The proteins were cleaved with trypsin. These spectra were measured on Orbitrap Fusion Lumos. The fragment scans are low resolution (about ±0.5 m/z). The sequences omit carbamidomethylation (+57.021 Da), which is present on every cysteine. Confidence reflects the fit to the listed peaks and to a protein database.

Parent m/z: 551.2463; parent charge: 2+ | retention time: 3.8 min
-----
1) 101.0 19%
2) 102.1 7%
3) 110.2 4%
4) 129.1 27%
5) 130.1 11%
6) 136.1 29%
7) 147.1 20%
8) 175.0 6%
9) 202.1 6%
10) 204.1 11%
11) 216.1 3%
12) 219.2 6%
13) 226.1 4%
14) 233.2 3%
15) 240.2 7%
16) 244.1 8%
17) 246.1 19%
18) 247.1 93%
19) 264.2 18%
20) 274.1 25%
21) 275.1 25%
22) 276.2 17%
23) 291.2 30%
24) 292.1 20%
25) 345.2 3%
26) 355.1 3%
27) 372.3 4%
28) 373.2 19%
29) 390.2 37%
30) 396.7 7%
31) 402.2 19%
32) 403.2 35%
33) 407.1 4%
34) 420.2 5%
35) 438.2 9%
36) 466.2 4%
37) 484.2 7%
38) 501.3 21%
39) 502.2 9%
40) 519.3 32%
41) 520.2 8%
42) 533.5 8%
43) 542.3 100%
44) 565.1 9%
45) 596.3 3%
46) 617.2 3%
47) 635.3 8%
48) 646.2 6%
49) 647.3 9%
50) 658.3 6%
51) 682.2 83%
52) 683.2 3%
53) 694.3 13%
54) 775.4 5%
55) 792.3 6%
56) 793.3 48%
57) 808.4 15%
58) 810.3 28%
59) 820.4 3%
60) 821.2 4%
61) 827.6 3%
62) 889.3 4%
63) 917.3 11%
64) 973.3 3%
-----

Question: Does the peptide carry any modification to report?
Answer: No.

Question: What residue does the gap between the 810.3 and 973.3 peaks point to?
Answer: The spacing of 163.0 matches tyrosine (Y), whose residue mass is 163.1.

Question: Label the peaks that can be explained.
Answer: 147.1 = y1 +K; 390.2 = y3 +NE; 519.3 = y4 +E; 682.2 = y5 +Y; 810.3 = y6 +Q; 973.3 = y7 +Y; 292.1 = b2 +QY; 420.2 = b3 +Q; 129.1 = y1-H2O; 373.2 = y3-NH3; 501.3 = y4-H2O; 792.3 = y6-H2O; 793.3 = y6-NH3; 274.1 = b2-H2O; 275.1 = b2-NH3; 402.2 = b3-H2O; 403.2 = b3-NH3; 565.1 = b4-H2O; 694.3 = b5-H2O; 808.4 = b6-H2O; 101.0 = a1; 264.2 = a2; 542.3 = precursor-H2O(2+); 136.1 = Y immonium; 520.2 = y4+i; 683.2 = y5+i

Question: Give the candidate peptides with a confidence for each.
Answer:
1. QYQYENEK - 0.99

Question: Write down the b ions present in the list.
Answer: b2 and b3.

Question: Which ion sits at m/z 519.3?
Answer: The ion y4 gives the peak at m/z 519.3; it corresponds to the last 4 residues (ENEK), charge 1+.

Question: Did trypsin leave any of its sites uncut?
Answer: The peptide contains none.

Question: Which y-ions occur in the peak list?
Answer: y1, y3, y4, y5, y6 and y7.